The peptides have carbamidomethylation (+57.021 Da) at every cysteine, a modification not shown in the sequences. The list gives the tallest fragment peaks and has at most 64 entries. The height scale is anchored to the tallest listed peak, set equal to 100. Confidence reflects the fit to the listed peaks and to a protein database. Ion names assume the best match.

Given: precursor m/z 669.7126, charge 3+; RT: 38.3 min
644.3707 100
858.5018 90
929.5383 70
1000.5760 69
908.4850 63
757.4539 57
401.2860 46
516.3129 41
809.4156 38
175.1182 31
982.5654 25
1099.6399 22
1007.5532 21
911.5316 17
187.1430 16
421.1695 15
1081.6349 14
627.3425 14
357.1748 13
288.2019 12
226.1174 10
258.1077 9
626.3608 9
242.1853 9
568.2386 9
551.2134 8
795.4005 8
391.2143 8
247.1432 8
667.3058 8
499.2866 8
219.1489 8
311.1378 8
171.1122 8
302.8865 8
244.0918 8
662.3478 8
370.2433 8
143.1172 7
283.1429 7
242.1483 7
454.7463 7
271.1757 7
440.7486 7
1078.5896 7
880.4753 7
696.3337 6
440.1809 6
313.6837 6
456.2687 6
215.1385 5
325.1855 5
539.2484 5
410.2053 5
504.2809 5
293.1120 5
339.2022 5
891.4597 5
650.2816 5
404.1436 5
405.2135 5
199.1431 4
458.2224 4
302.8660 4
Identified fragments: 175.1182 = y1+ +R, 288.2019 = y2+ +I, 401.2860 = y3+ +I, 516.3129 = y4+ +D, 644.3707 = y5+ +Q, 757.4539 = y6+ +L, 858.5018 = y7+ +T, 929.5383 = y8+ +A, 1000.5760 = y9+ +A, 1099.6399 = y10+ +V, 242.1853 = b2+ +LK, 370.2433 = b3+ +Q, 499.2866 = b4+ +E, 662.3478 = b5+ +Y, 809.4156 = b6+ +F, 405.2135 = b6++, 908.4850 = b7+ +V, 454.7463 = b7++, 1007.5532 = b8+ +V, 504.2809 = b8++, 1078.5896 = b9+ +A, 271.1757 = y2-NH3+, 626.3608 = y5-H2O+, 627.3425 = y5-NH3+, 313.6837 = y5-H2O++, 911.5316 = y8-H2O+, 456.2687 = y8-H2O++, 982.5654 = y9-H2O+, 1081.6349 = y10-H2O+, 891.4597 = b7-NH3+, 143.1172 = int(VA-CO), 171.1122 = int(VA), 187.1430 = int(TL-CO), 199.1431 = int(VV), 215.1385 = int(TL), 219.1489 = int(FV-CO), 242.1483 = int(LQ), 244.0918 = int(QD), 247.1432 = int(FV), 258.1077 = int(QE), 283.1429 = int(YF-CO), 293.1120 = int(EY), 311.1378 = int(YF), 357.1748 = int(LQD), 410.2053 = int(YFV), 421.1695 = int(QEY), 440.1809 = int(EYF), 458.2224 = int(TLQD), 539.2484 = int(EYFV), 568.2386 = int(QEYF)
Call: LKQEYFVVAATLQDIIR
Probability correct: 99%
Mass error: -2.0 ppm
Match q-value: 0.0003

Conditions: The biological source of the sample is Mus musculus. Recorded for this sample: genotype: wild type; treatment: anti-MCCA antibody pull-down. The digestion used trypsin. Tandem mass spectra were obtained on Q Exactive by means of HCD fragmentation.